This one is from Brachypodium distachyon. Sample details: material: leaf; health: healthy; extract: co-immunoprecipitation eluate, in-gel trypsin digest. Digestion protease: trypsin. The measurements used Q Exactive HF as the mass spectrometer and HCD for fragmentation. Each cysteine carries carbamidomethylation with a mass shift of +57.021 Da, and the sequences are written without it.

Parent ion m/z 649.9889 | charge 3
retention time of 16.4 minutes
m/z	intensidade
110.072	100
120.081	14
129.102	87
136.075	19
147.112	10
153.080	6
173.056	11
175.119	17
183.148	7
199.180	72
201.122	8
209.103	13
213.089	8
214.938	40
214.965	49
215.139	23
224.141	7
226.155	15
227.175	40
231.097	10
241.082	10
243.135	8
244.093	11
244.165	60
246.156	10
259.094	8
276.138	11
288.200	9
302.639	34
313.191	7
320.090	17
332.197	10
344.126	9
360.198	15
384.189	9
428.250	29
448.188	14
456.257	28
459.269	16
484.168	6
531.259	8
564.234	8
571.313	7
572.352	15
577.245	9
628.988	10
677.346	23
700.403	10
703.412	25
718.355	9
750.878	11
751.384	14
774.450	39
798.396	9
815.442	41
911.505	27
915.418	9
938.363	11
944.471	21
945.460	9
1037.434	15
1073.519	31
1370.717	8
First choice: DGM[Oxidation]KFPDMVHAFKPSPK
How sure: high, 99%
Other contenders: none in contention
Elemental formula: C88H134N22O24S2 | Source protein: Catalase (LOC100839582, I1GV74) | Residues: 147-163 | Protein's organism: Brachypodium distachyon | Order not shown by the fragments: D1-G2, P6-D7, F12-K13, P14-S15
Interpreted peaks: 110.072 [immonium H], 120.081 [immonium F], 129.102 [y1-H2O], 147.112 [y1], 173.056 [b2], 226.155 [y2-H2O], 244.165 [y2], 313.191 [y3-H2O], 320.090 [b3], 344.126 [PDM internal], 384.189 [b4-CH4SO], 428.250 [y4], 448.188 [b4], 456.257 [y8++], 571.313 [y10++], 577.245 [b5-H2O], 677.346 [y12++], 703.412 [y6], 750.878 [y13++], 751.384 [y13++ 13C], 774.450 [y7], 911.505 [y8], 938.363 [b8], 1037.434 [b9]